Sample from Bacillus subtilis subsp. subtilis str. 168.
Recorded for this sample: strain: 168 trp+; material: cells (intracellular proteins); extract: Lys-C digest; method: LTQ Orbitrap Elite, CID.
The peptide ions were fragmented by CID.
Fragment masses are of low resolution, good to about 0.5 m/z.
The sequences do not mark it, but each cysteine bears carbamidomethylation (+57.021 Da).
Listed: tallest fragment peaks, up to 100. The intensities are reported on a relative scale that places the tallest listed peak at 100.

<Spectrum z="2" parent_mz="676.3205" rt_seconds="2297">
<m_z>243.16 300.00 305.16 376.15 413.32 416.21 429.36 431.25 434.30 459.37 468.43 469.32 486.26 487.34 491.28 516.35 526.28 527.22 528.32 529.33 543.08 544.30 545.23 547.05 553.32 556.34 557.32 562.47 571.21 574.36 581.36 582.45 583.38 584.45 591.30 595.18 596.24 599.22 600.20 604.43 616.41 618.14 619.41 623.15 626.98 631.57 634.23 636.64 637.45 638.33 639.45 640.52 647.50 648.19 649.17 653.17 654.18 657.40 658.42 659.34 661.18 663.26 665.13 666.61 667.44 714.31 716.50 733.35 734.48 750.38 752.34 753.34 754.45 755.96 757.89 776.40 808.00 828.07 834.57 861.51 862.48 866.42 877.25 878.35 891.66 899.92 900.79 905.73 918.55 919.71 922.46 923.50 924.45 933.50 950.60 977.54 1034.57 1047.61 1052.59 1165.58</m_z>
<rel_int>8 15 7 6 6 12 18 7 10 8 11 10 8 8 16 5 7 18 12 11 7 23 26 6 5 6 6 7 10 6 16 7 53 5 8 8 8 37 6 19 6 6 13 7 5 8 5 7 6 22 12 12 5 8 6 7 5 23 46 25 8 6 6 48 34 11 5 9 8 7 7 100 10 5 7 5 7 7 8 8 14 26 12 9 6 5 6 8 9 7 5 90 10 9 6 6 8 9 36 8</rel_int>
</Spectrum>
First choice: GELEGIN(+0.98)FGESAK - near certain
Calculated monoisotopic mass: 1350.6303 Da
Mass error: -2.9 ppm
Matched intensity: 43%
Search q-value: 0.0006
From protein: 2,3,4,5-tetrahydropyridine-2,6-dicarboxylate N-acetyltransferase (dapH, O34981)
Fragment annotation: 753.34 y(7); 923.50 y(9); 583.38 y(11)++; 599.22 b(6); 1052.59 y(10); 866.42 y(8); 638.33 y(6); 429.36 b(4); 581.36 b(6)-H2O; 491.28 y(5); 416.21 y(4)-H2O; 639.45 y(6) 13C; 714.31 b(7); 754.45 y(7) 13C; 924.45 y(9) 13C; 434.30 y(4); 918.55 b(9); 1047.61 b(10); 486.26 b(5); 861.51 b(8); 1165.58 y(11); 1034.57 y(10)-H2O; 305.16 y(3); 582.45 b(6)-H2O 13C; 919.71 b(9) 13C; 600.20 b(6) 13C